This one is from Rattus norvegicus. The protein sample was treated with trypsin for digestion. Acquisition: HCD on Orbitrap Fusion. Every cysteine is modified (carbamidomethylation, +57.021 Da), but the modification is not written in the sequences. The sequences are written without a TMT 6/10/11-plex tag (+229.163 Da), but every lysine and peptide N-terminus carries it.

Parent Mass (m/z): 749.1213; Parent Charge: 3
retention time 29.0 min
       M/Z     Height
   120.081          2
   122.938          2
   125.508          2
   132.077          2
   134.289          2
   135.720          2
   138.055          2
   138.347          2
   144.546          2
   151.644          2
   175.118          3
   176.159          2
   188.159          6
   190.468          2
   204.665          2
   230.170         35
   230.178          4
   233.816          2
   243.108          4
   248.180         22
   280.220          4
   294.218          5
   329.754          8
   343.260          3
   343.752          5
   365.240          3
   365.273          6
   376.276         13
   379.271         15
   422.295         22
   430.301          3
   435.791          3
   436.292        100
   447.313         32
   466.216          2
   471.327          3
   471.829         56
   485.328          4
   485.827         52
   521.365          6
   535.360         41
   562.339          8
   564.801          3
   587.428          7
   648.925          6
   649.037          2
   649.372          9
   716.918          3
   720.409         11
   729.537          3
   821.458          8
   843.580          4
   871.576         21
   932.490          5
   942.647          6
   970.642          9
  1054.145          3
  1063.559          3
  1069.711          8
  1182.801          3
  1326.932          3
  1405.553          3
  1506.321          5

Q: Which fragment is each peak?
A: 376.276 y1 +K; 447.313 y2 +A; 562.339 y3 +D; 649.372 y4 +S; 720.409 y5 +A; 821.458 y6 +T; 1063.559 y8 +NQ; 587.428 b1 +K; 294.218 b1(2+); 343.752 b2(2+) +V; 379.271 b3(2+) +A; 871.576 b4 +N; 436.292 b4(2+); 970.642 b5 +V; 485.827 b5(2+); 1069.711 b6 +V; 535.360 b6(2+); 1182.801 b7 +I; 648.925 b8(2+) +N; 932.490 y7-NH3; 729.537 a3; 843.580 a4; 942.647 a5; 243.108 int. NQ; 230.170 intact tag

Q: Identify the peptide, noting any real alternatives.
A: KVANVVINQTASDAK
Certainty: 99%

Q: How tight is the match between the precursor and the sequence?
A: Error +0.5 ppm vs. calculated m/z 749.1209.

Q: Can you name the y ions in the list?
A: y1, y2, y3, y4, y5, y6 and y8.

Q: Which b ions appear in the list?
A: b1, b2, b3, b4, b5, b6, b7 and b8.

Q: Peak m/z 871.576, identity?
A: m/z 871.576 represents b4, namely the first 4 residues (KVAN), charge 1+.